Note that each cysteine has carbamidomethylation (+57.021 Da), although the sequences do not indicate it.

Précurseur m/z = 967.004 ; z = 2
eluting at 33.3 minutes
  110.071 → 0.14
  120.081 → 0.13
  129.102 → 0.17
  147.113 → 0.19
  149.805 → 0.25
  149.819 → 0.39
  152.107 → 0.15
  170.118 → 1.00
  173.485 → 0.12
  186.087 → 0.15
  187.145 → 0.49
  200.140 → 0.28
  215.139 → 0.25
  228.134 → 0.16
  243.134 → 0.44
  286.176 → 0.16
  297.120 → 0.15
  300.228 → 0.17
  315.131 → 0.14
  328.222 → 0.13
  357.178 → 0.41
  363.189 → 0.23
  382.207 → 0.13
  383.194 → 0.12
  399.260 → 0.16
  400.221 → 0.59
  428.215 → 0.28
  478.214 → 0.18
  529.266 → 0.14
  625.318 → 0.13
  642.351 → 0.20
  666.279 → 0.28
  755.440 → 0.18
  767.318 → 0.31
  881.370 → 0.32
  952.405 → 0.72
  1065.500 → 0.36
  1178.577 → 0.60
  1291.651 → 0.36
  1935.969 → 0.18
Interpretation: IENAK[+86.0368]ILIANTGMDTDK
How sure: 90%
Theoretical neutral mass: 1931.9874 Da
Intensity explained: 68%
Cleavages seen: 13 of 16
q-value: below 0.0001
Stretches of unproven order: I1-E2, G12-M13, T15-D16
Matched peaks: 952.405 is y_9, 1178.577 is y_11, 400.221 is a_4, 243.134 is b_2, 357.178 is b_3, 1065.500 is y_10, 1291.651 is y_12, 881.370 is y_8, 767.318 is y_7, 666.279 is y_6, 428.215 is b_4, 215.139 is a_2, 363.189 is y_3, 642.351 is b_5, 147.113 is y_1, 755.440 is b_6, 478.214 is y_4, 300.228 is internal-K[+86.0368]I-CO, 129.102 is y_1-H2O, 399.260 is internal-AK[+86.0368]I, 286.176 is internal-AK[+86.0368], 186.087 is internal-NA, 297.120 is internal-ENA-H2O, 529.266 is internal-ENAK[+86.0368], 315.131 is internal-ENA, 328.222 is internal-K[+86.0368]I, 625.318 is b_5-NH3

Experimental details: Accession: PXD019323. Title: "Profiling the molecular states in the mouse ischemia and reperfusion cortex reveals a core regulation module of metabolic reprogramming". Sampled organism(s): Mus musculus. Cleaved with trypsin. For these measurements the instrument was Q Exactive Plus and fragmentation was done by HCD.